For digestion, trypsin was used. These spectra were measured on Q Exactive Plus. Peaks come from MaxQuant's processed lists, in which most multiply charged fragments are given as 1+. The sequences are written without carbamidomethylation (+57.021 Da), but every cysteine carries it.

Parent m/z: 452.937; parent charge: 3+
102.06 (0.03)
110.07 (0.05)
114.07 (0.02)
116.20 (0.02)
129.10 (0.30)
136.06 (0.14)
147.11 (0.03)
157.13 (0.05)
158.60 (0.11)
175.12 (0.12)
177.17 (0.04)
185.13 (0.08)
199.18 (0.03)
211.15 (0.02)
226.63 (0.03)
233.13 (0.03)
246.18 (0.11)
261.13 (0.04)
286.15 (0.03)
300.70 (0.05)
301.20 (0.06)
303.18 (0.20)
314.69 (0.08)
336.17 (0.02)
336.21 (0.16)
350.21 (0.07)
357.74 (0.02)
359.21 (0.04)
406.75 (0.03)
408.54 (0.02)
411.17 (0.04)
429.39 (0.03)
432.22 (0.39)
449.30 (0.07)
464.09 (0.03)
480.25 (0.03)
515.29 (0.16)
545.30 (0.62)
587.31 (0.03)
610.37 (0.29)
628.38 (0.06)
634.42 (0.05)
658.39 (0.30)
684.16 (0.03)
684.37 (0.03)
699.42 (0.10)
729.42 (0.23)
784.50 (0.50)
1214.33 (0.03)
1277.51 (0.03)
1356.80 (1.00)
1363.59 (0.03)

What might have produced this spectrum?
TREKLALLEQR
Probability: 0.99

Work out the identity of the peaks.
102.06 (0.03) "imm(E)"
110.07 (0.05) "?"
114.07 (0.02) "?"
116.20 (0.02) "?"
129.10 (0.30) "?"
136.06 (0.14) "?"
147.11 (0.03) "?"
157.13 (0.05) "int(LA-CO)"
158.60 (0.11) "?"
175.12 (0.12) "y1"
177.17 (0.04) "?"
185.13 (0.08) "int(LA)"
199.18 (0.03) "?"
211.15 (0.02) "?"
226.63 (0.03) "?"
233.13 (0.03) "?"
246.18 (0.11) "?"
261.13 (0.04) "?"
286.15 (0.03) "y2-NH3"
300.70 (0.05) "?"
301.20 (0.06) "?"
303.18 (0.20) "y2"
314.69 (0.08) "b5(2+)"
336.17 (0.02) "?"
336.21 (0.16) "?"
350.21 (0.07) "b6(2+)"
357.74 (0.02) "?"
359.21 (0.04) "a3"
406.75 (0.03) "b7(2+)"
408.54 (0.02) "?"
411.17 (0.04) "?"
429.39 (0.03) "?"
432.22 (0.39) "y3"
449.30 (0.07) "?"
464.09 (0.03) "?"
480.25 (0.03) "?"
515.29 (0.16) "b4"
545.30 (0.62) "y4"
587.31 (0.03) "?"
610.37 (0.29) "b5-H2O"
628.38 (0.06) "b5"
634.42 (0.05) "?"
658.39 (0.30) "y5"
684.16 (0.03) "?"
684.37 (0.03) "?"
699.42 (0.10) "b6"
729.42 (0.23) "y6"
784.50 (0.50) "?"
1214.33 (0.03) "?"
1277.51 (0.03) "?"
1356.80 (1.00) "parent"
1363.59 (0.03) "?"

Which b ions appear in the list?
b4, b5, b6 and b7.

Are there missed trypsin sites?
Yes; the enzyme missed 2, after R2 and K4.

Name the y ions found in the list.
y1, y2, y3, y4, y5 and y6.